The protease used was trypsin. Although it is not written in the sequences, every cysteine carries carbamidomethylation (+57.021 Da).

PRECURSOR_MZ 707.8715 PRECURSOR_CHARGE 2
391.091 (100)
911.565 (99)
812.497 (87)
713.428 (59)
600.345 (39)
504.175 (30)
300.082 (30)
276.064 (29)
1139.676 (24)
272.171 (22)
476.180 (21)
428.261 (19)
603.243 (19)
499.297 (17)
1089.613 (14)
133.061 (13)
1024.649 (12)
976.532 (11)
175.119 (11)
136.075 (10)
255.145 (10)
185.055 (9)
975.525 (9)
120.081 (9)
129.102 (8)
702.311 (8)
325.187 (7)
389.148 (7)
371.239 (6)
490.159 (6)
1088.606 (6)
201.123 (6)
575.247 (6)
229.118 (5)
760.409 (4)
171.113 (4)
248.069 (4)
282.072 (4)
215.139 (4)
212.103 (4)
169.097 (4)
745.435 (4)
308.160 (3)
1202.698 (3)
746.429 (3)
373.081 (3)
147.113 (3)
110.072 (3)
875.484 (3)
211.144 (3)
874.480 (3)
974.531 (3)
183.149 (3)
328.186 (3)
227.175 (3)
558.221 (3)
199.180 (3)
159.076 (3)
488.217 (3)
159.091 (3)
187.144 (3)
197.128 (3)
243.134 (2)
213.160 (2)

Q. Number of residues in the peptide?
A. Number of residues: 13.

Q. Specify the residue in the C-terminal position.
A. Arginine [R].

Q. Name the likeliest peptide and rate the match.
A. DCDIVVITAGVPR
Match probability: 99%
Lower-ranked matches: none in contention

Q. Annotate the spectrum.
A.
175.119 → y1
187.144 → internal IT-CO
197.128 → internal VP
201.123 → internal DI-CO
213.160 → internal IV
215.139 → internal IT
229.118 → internal DI
248.069 → a2
255.145 → y2-NH3
272.171 → y2
276.064 → b2
325.187 → internal AGVP
328.186 → internal DIV
371.239 → y3
373.081 → b3-H2O
389.148 → internal CDI
391.091 → b3
428.261 → y4
476.180 → a4
488.217 → internal CDIV
499.297 → y5
504.175 → b4
575.247 → a5
600.345 → y6
603.243 → b5
702.311 → b6
713.428 → y7
812.497 → y8
911.565 → y9
1024.649 → y10
1139.676 → y11

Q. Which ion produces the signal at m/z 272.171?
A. The ion y2 accounts for m/z 272.171: the last 2 residues (PR), charge 1+.